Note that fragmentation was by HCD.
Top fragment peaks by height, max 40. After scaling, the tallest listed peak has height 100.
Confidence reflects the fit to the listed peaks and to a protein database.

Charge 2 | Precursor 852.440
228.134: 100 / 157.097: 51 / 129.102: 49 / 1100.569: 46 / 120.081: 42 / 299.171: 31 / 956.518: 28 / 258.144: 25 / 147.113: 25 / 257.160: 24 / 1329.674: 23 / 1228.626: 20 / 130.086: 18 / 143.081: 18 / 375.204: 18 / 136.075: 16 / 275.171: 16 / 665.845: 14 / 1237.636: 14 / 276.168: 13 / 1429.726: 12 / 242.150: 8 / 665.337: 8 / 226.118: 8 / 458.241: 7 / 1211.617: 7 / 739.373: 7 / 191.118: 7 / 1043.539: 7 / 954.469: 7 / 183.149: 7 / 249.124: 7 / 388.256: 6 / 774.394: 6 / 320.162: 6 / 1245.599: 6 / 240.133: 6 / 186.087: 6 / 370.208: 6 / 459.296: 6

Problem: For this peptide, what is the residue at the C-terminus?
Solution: Lysine, written K.

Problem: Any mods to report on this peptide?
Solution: Yes, the peptide is modified: carbamylation on the N-terminus.

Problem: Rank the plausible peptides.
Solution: (+43.01)-LAFTQGSPERDALQK
Probability: 0.99
Close rivals: -

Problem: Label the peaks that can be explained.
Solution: imm(F) at 120.08, a1 at 129.10, y1-NH3 at 130.09, y1 at 147.11, b1 at 157.10, internal QG at 186.09, b2 at 228.13, internal LQ at 242.15, internal FT at 249.12, y2-H2O at 257.16, y2-NH3 at 258.14, y2 at 275.17, internal AFT at 320.16, b3 at 375.20, y3 at 388.26, b4-H2O at 458.24, y4 at 459.30, y12(2+) at 665.34, y14(2+) at 774.39, y8 at 956.52, y9 at 1043.54, y10 at 1100.57, y11-NH3 at 1211.62, y11 at 1228.63, b11 at 1245.60, y12 at 1329.67, b13 at 1429.73

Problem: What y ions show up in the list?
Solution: y1, y2, y3, y4, y8, y9, y10, y11, y12 and y14.

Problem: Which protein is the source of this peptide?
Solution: Delta-1-pyrroline-5-carboxylate dehydrogenase, mitochondrial (ALDH4A1, P30038), residues 38 to 52.

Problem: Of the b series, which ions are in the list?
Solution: b1, b2, b3, b11 and b13.